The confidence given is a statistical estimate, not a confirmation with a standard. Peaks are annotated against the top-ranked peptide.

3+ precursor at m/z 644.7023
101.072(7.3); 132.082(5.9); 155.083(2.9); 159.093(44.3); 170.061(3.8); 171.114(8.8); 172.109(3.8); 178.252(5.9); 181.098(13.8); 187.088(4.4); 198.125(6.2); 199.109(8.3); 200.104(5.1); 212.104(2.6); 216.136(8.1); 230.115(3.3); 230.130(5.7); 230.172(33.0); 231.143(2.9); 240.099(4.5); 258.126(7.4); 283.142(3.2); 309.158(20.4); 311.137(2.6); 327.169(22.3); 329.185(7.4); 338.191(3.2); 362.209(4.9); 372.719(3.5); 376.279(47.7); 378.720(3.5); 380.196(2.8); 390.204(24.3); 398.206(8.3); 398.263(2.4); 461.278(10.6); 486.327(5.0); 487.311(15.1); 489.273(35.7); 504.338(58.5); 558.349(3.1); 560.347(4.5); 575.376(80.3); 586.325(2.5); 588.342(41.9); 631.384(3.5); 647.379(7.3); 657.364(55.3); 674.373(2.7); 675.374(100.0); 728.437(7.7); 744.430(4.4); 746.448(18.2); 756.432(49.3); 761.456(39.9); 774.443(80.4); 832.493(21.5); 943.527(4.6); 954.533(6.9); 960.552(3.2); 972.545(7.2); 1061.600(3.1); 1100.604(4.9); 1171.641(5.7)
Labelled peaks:
101.072 → imm. Q
159.093 → imm. W
171.114 → internal PT-28
172.109 → internal QA-28
181.098 → internal PT-18
199.109 → internal PT
200.104 → internal QA
212.104 → internal TQ-18
230.115 → internal TQ
230.130 → internal AW-28
230.172 → cleaved tag
258.126 → internal AW
309.158 → internal PTQ-18
327.169 → internal PTQ
362.209 → a1
372.719 → y4-17^2
376.279 → y1
390.204 → b1
398.206 → internal PTQA
461.278 → a2
486.327 → y2-18
487.311 → y2-17
489.273 → b2
504.338 → y2
558.349 → y3-17
560.347 → a3
575.376 → y3
588.342 → b3
647.379 → a4
657.364 → b4-18
675.374 → b4
744.430 → y4-17
746.448 → a5
756.432 → b5-18
761.456 → y4
774.443 → b5
832.493 → y5
943.527 → y6-17
954.533 → b7-18
960.552 → y6
972.545 → b7
1061.600 → y7
1100.604 → b8
1171.641 → b9
Assignment: [TMT6plex]-C[Carbamidomethyl]VVSVPTQAWAQK[TMT6plex]
Match probability: 0.99
Other possibilities: none close
Mods: a TMT 6/10/11-plex tag on the N-terminus, carbamidomethylation on C1 and a TMT 6/10/11-plex tag on K13 | Elemental formula: C81[13C]8H144N20[15N]2O23S | Monoisotopic mass: 1931.0704 Da | Precursor mass error: +7.6 ppm | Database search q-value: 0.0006 | Protein match: Peptidase M29 aminopeptidase II (Dhaf_2902, B8FYK2) | Residues: 141-153 | Observed mass: 1931.085 Da

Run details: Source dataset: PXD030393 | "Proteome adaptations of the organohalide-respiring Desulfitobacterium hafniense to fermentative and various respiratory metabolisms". The specimen is from Desulfitobacterium hafniense DCB-2. Sample conditions: strain: DCB-2; material: cells; extract: OFF-Gel peptide fraction; fraction: 12. Protein digestion was performed with trypsin. MS instrument: Orbitrap Fusion Lumos | fragmentation: HCD.